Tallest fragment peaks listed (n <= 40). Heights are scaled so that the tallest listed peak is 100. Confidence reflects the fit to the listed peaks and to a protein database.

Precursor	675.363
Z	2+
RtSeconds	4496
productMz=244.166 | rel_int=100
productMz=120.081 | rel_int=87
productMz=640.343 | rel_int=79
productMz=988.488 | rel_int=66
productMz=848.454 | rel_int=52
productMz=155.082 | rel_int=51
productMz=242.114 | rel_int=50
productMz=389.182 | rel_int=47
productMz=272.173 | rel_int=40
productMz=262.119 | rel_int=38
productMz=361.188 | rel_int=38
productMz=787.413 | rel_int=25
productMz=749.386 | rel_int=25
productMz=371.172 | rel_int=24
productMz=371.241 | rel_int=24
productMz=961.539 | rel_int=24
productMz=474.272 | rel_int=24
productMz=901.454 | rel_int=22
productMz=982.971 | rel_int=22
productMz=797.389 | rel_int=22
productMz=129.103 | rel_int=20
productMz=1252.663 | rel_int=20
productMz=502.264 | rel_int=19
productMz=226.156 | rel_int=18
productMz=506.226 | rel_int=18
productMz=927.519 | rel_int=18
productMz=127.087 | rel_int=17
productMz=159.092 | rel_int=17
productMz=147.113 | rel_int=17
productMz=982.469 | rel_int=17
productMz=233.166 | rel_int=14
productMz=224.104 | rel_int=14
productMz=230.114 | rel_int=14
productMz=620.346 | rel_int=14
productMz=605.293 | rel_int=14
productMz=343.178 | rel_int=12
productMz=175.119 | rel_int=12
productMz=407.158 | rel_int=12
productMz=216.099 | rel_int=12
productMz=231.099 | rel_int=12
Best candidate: PGSFIVEYNVPK (90%)
Modified residues: none; Chemical formula: C64H96N14O18; Monoisotopic mass: 1348.7027 Da; Share of listed intensity explained: 59%; Cleavages seen: 9 of 11; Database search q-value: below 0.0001; Observed mass: 1348.711 Da; Order taken from the database: Y8-V10
Fragment ions: y2 244.166, imm F 120.081, y7 848.454, b2 155.082, b3 242.114, b4 389.182, a4 361.188, y6 749.386, b4-H2O 371.172, y8 961.539, a5 474.272, y1-H2O 129.103, y11 1252.663, b5 502.264, y2-H2O 226.156, int(VEYN) 506.226, a2 127.087, y1 147.113, b3-H2O 224.104, y5 620.346, int(EYN) 407.158

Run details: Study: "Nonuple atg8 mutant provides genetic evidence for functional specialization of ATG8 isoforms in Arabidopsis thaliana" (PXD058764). The sample is from Arabidopsis thaliana. Recorded for this sample: strain: Col-0; material: seedlings, 7-day-old; extract: streptavidin pull-down of biotinylated proteins, on-bead trypsin digest. Digested with trypsin. Instrument: Orbitrap Exploris 480 (fragmentation by HCD).